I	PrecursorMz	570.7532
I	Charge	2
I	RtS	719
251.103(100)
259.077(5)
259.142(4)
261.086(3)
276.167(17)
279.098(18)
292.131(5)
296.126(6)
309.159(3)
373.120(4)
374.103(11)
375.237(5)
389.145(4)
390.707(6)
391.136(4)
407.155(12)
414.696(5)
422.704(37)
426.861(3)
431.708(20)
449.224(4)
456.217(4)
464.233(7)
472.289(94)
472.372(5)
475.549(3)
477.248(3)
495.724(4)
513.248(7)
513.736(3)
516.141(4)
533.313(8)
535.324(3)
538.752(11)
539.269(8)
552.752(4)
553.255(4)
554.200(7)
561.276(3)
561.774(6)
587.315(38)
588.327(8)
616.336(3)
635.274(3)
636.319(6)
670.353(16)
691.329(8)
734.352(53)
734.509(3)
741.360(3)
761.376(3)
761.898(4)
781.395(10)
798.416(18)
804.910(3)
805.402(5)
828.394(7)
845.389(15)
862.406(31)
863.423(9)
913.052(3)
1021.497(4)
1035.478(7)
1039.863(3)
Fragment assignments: 251.10 [a2+], 259.14 [y2-NH3+], 261.09 [b2-H2O+], 276.17 [y2+], 279.10 [b2+], 292.13 [int. YQ], 375.24 [y3+], 389.15 [b3-H2O+], 407.16 [b3+], 422.70 [y7-H2O++], 431.71 [y7++], 472.29 [y4+], 513.25 [y8++], 538.75 [parent-CH4SO++], 554.20 [b4+], 587.32 [y5+], 670.35 [y6-CH4SO+], 734.35 [y6+], 798.42 [y7-CH4SO+], 845.39 [y7-NH3+], 862.41 [y7+]
Peptide call: DYQM[Oxidation]DPVTR (confidence 0.99)
Elemental formula: C47H73N13O18S; Monoisotopic mass: 1139.4917 Da; Mass error: +0.1 ppm; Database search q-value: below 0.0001; Taxon: Myxococcus xanthus; Measured neutral mass: 1139.492 Da; Order taken from the database: T8-R9

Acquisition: The material is from Myxococcus xanthus DK 1622. The study asks how the phosphorylated single-domain response regulator EpsW activates exopolysaccharide biosynthesis in Myxococcus xanthus. It compares whole-cell proteomes of an epsW deletion mutant and wild type, and uses MiniTurbo proximity labelling (mTurbo-EpsW versus an sfGFP-mTurbo control) in wild type, difE and difD difG mutant backgrounds to find EpsW interaction partners. The sample: strain: DK1622 background; material: cells. The sample was digested using trypsin. Spectra were recorded on Orbitrap Exploris 480 using HCD fragmentation.